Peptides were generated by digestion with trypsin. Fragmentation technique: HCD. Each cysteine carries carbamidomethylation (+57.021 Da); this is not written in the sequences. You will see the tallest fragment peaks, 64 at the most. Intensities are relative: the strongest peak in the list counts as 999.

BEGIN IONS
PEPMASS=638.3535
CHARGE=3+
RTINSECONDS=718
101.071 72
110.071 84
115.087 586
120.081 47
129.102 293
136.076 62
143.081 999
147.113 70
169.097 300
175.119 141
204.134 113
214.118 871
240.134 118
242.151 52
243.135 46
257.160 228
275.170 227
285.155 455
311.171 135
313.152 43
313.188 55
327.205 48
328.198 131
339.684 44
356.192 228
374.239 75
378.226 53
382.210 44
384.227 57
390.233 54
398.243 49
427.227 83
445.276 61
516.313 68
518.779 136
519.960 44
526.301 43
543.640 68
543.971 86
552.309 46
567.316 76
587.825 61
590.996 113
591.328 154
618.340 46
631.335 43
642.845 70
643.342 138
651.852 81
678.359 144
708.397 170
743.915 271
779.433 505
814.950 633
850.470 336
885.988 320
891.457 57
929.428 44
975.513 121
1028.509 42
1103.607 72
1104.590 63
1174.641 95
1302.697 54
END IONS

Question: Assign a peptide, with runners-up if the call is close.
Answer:
1. AAAAAAALQAKSDEKAAVAGK: almost certain, 99%

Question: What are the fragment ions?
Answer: 143.081 (b2), 214.118 (b3), 814.950 (y17²⁺), 115.087 (a2), 779.433 (y16²⁺), 285.155 (b4), 850.470 (y18²⁺), 885.988 (y19²⁺), 129.102 (y1-H2O), 743.915 (y15²⁺), 356.192 (b5), 257.160 (y3-H2O), 275.170 (y3), 708.397 (y14²⁺), 591.328 (y19³⁺ iso1), 643.342 (y13-NH3²⁺), 328.198 (a5), 975.513 (y10), 590.996 (y19³⁺), 204.134 (y2), 1174.641 (y12), 427.227 (b6), 651.852 (y13²⁺), 567.316 (y18³⁺), 374.239 (y4), 1103.607 (y11), 101.071 (imm. Q), 147.113 (y1), 642.845 (y13-H2O²⁺), 516.313 (y6), 587.825 (y12²⁺), 445.276 (y5), 384.227 (internal AALQ), 313.188 (internal ALQ), 1302.697 (y13), 378.226 (y8-H2O²⁺), 242.151 (internal LQ), 327.205 (internal AAAL), 552.309 (y11²⁺)